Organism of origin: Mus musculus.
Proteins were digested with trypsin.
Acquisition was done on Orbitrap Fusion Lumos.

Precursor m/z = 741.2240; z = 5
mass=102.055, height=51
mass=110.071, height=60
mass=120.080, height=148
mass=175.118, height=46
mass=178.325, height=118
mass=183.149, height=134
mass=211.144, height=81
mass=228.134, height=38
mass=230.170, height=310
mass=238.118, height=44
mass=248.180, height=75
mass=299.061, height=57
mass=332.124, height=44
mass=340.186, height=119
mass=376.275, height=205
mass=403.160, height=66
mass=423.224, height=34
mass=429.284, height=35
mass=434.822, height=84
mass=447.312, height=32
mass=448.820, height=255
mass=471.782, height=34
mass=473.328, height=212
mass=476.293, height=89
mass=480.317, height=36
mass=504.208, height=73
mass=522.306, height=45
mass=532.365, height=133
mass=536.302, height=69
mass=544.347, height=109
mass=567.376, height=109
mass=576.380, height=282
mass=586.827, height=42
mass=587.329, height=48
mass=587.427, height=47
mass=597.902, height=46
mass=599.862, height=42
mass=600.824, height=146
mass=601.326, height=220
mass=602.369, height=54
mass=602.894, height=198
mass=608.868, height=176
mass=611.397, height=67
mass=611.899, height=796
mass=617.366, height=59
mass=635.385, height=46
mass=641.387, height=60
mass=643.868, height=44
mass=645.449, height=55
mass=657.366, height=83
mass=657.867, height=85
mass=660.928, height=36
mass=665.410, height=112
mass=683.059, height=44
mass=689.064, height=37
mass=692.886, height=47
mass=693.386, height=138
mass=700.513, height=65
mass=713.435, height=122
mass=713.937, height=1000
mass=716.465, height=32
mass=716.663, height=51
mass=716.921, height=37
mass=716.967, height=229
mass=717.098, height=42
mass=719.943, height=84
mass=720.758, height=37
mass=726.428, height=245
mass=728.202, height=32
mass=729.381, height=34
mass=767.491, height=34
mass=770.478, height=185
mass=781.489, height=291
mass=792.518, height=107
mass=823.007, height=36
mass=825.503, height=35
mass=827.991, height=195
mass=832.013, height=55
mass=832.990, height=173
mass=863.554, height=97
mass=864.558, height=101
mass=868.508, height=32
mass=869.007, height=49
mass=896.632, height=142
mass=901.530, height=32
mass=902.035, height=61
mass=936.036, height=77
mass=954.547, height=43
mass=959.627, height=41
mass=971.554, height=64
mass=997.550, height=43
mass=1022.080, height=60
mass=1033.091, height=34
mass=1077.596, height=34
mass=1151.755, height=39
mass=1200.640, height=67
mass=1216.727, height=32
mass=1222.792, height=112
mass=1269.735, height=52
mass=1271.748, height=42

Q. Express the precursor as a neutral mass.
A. Result 3701.084 Da; calc: (m/z − 1.00728) × 5.

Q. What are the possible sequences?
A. (tmt)-K(tmt)LPVPASAPLETAS(ph)FDLPIEQK(tmt)EPK(tmt) - confident

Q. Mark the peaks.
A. y1+ (376.275); y2+ (473.328); y3+ (602.369); y4+ (959.627); y4++ (480.317); y5++ (544.347); y6+ (1216.727); y6++ (608.868); y7++ (665.410); y8++ (713.937); y8+++ (476.293); y9++ (770.478); y10++ (827.991); y11++ (901.530); y23^5 (601.326); b1+ (587.427); b2+ (700.513); b4+ (896.632); b4++ (448.820); b7+ (1151.755); b7++ (576.380); b8+ (1222.792); b8++ (611.899); b10++ (716.967); b11++ (781.489); b12++ (832.013); y6-H2O++ (599.862); y12-H3PO4++ (936.036); y13-H3PO4++ (971.554); y14-H3PO4++ (1022.080); b7-H2O++ (567.376); b8-H2O++ (602.894); b12-H2O++ (823.007); b14-H3PO4++ (902.035); b16-H3PO4++ (1033.091); internal LP-CO (183.149); internal LP (211.144); internal PLE (340.186); internal PIEQK(tmt) (825.503); internal PIEQK(tmt)E (954.547); Imm-E (102.055); Imm-F (120.080); cleaved tag (230.170)